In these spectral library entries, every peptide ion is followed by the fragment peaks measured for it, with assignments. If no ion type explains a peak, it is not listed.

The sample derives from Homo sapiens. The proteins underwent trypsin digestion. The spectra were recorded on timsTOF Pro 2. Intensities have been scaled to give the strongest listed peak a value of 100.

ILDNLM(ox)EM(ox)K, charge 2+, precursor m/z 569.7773
423.191 = 6 y3
506.224 = 5 y4-CH4SO
619.308 = 5 y5-CH4SO
683.298 = 9 y5
698.341 = 8 b6-H2O
716.358 = 49 b6
733.354 = 15 y6-CH4SO
797.351 = 22 y6
848.375 = 100 y7-CH4SO
912.378 = 82 y7
961.462 = 35 y8-CH4SO
1007.443 = 6 y8-H2O
1025.455 = 37 y8
Posterior probability: 99%

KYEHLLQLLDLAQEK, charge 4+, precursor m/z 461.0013
386.202 = 13 y3-H2O
404.222 = 18 y3
475.248 = 93 y4
504.281 = 7 b8-H2O^2
513.288 = 8 b8^2
540.255 = 8 b4-H2O
541.232 = 4 b4-NH3
543.255 = 7 int. YEHL
558.264 = 40 b4
588.339 = 36 y5
643.354 = 30 a5
654.321 = 28 b5-NH3
671.351 = 46 b5
686.341 = 23 y6-NH3
703.357 = 84 y6
756.433 = 38 a6
775.442 = 6 y13^2
784.430 = 77 b6
799.403 = 8 y7-NH3
816.449 = 6 y7
895.470 = 15 b7-NH3
896.476 = 16 b7-NH3 13C
912.498 = 100 b7
1025.572 = 7 b8
1253.677 = 6 b10
Posterior probability: 90%

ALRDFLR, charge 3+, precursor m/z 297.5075
271.174 = 19 y2-NH3
272.133 = 7 int. RD
288.202 = 12 y2
313.234 = 9 a3
341.231 = 3 b3
353.705 = 4 y5^2
385.219 = 53 int. LRD
435.270 = 40 y3
456.254 = 10 b4
532.287 = 27 y4-H2O
533.270 = 47 y4-NH3
550.294 = 100 y4
689.375 = 64 y5-NH3
819.477 = 52 y6
Posterior probability: 90%